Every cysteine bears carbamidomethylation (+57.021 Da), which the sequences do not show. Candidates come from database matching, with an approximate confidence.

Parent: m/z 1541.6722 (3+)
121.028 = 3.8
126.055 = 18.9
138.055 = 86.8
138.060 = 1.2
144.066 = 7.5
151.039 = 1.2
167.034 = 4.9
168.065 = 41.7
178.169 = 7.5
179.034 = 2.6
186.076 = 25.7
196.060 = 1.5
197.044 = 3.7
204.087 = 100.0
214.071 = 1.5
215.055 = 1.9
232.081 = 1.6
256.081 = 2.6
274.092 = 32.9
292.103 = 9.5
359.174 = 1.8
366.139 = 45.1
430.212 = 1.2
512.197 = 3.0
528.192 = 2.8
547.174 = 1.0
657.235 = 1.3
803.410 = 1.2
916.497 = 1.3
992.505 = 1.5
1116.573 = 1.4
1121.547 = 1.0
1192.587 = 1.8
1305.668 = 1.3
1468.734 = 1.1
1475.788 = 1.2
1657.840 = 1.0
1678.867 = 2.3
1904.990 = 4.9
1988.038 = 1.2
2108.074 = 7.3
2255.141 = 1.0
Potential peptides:
1. LMNAPLYLAEWQNITK with an N-glycan of about 2718 Da, composition not settled: strong, 90%
Precursor neutral mass: 4621.995 Da
Interpreted peaks: HexNAc fragment oxonium 138.055, HexNAc fragment oxonium 144.066, HexNAc-2H2O oxonium 168.065, HexNAc-H2O oxonium 186.076, HexNAc oxonium 204.087, b3 359.174, HexHexNAc oxonium 366.139, b4 430.212, Hex2HexNAc oxonium 528.192, b7 803.410, b8 916.497, b10 1116.573, y12 1475.788, b14 1657.840, Y0 1904.990, Y1 2108.074

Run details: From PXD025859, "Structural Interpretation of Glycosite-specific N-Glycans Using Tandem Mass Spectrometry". Sample details: organism: Mus musculus; material: brain; treatment: untreated; extract: C18 desalting, MAX then HILIC glycopeptide enrichment. Proteins were cut into peptides with trypsin. Fragment spectra were generated by HCD and measured on Orbitrap Fusion Lumos.